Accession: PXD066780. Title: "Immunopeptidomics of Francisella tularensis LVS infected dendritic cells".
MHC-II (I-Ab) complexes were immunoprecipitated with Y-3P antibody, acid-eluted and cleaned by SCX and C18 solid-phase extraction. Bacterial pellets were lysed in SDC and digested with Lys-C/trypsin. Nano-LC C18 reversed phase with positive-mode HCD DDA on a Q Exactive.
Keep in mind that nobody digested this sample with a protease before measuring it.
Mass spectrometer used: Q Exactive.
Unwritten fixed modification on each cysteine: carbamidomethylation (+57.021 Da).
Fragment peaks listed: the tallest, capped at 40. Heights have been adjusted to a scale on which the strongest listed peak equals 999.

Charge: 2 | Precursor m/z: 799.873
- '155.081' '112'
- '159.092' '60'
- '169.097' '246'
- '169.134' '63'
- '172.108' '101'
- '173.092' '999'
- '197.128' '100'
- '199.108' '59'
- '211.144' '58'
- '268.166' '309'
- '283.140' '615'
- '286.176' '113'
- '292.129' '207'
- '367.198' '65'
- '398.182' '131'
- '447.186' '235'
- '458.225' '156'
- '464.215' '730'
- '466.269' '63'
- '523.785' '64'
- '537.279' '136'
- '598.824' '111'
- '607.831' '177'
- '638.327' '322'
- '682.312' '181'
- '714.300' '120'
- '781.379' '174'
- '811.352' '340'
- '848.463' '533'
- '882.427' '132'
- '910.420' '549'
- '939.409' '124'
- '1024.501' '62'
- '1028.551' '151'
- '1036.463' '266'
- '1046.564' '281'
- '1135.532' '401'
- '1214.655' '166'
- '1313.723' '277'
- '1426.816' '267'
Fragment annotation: 464.215 y_4; 197.128 b_2 +VP; 781.379 b_6; 910.420 b_7 +E; 1135.532 b_9 +PQ; 292.129 y_2-H2O; 447.186 y_4-NH3; 169.134 a_2; 882.427 a_7; 283.140 internal-QPG; 398.182 internal-PWN; 682.312 internal-PWNFH; 811.352 internal-PWNFHE; 159.092 imm W
Proposed sequence: VPWNFHEPQPGQY, 90%
Mods: none
Formula: C76H99N19O20
Explained intensity: 42%
Observed mass: 1597.731 Da
Stretches of unproven order: V1-P2, W3-H6, P8-Q9, P10-Y13